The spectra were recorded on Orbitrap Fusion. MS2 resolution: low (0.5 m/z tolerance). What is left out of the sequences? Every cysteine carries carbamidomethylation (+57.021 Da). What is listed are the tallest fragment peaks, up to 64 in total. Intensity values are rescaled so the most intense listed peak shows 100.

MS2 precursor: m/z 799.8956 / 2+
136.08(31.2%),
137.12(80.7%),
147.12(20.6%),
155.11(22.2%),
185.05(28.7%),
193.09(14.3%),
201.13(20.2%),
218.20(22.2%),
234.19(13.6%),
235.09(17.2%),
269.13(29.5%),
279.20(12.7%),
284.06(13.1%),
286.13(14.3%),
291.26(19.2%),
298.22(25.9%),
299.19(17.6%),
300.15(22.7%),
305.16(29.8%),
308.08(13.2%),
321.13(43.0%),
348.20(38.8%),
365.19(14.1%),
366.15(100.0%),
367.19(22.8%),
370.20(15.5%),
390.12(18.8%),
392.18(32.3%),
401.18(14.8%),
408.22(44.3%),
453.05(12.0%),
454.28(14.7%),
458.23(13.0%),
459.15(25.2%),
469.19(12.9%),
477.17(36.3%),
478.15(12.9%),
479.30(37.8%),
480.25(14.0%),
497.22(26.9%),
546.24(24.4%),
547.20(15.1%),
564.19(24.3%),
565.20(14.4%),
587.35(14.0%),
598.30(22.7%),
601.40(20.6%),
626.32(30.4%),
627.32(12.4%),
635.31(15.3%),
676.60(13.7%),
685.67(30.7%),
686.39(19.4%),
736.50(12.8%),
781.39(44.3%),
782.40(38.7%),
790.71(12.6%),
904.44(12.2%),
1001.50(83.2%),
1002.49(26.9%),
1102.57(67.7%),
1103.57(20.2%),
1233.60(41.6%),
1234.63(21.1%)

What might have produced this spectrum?
DIHMTPSTDFYK[+8.0142]K[+8.0142]
Estimated confidence: almost certain, 99%

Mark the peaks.
155.11 -> y1 +K[+8.0142], 291.26 -> y2 +K[+8.0142], 454.28 -> y3 +Y, 601.40 -> y4 +F, 904.44 -> y7 +STD, 1001.50 -> y8 +P, 1102.57 -> y9 +T, 1233.60 -> y10 +M, 685.67 -> y11++ +H, 366.15 -> b3 +DIH, 497.22 -> b4 +M, 598.30 -> b5 +T, 137.12 -> y1-H2O, 479.30 -> b4-H2O, 201.13 -> a2, 469.19 -> a4, 348.20 -> b3-H2O or b6++, 136.08 -> imm. Y, 367.19 -> b3 isotope, 480.25 -> b4-H2O isotope, 1002.49 -> y8 isotope, 1103.57 -> y9 isotope, 1234.63 -> y10 isotope

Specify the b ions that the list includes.
b3, b4 and b5.

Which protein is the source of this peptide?
Protein transport protein Sec24A (SEC24A, O95486), residues 663 to 675.

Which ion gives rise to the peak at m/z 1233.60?
What appears at m/z 1233.60 is y10, namely the last 10 residues (MTPSTDFYKK), charge 1+.